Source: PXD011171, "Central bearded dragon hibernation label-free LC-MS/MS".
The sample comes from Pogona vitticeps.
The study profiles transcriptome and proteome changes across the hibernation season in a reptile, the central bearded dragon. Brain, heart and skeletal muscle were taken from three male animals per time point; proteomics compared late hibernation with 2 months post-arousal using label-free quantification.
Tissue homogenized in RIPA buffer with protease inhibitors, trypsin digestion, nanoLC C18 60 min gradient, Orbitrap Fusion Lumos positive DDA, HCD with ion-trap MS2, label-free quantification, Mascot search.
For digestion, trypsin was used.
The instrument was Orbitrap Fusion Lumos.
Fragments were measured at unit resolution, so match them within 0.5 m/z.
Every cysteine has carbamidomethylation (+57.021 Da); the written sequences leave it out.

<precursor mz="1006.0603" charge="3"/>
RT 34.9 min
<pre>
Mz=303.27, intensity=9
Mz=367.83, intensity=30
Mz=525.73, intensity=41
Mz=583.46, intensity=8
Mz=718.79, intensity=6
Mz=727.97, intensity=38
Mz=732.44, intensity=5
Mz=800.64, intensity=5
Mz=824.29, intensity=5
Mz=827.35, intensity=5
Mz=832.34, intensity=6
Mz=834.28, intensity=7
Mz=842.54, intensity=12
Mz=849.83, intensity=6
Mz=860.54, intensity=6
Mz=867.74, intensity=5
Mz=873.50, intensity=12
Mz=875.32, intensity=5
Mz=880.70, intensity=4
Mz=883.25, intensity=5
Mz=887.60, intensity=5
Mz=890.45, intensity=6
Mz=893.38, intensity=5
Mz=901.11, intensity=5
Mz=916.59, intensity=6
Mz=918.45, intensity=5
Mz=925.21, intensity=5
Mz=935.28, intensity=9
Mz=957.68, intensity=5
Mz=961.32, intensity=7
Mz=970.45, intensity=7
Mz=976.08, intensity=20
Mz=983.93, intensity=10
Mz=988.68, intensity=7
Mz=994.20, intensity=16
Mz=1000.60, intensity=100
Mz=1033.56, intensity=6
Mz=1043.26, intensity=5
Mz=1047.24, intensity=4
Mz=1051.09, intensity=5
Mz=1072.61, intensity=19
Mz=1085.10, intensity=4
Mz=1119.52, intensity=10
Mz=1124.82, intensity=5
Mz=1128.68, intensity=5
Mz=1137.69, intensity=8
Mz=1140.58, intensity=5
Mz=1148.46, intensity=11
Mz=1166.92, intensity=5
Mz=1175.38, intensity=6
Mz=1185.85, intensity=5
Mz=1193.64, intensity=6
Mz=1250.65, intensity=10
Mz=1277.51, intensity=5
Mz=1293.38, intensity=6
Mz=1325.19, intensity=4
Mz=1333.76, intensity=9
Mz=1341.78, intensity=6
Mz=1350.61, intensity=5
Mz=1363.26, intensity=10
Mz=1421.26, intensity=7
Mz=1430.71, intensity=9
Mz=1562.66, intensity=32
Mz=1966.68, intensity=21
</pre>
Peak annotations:
303.27	y4++
367.83	y5++
525.73	y8++
583.46	y9++
727.97	y11++
842.54	y13++
935.28	y15++
1072.61	y17++
1193.64	y19++
1250.65	y20++
873.50	b7
1033.56	b8
1333.76	b11
1562.66	b13
1966.68	b16
1341.78	b22++
832.34	y6-NH3
918.45	y7-H2O
1148.46	y9-NH3
1277.51	y10-NH3
1363.26	y22-H2O++
1430.71	b12-NH3
1119.52	a9
Proposed peptide: CISRNLECNGENDCEDNSDERNCR
Probability: 0.99
Mods: only the fixed ones
Theoretical neutral mass: 3015.1560 Da
Mass error: +1.0 ppm
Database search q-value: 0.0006
Observed mass: 3015.159 Da
Order not shown by the fragments: C1-R4, L6-E7, G10-E11, N12-D13, C14-E15, N17-D19, R21-N22, C23-R24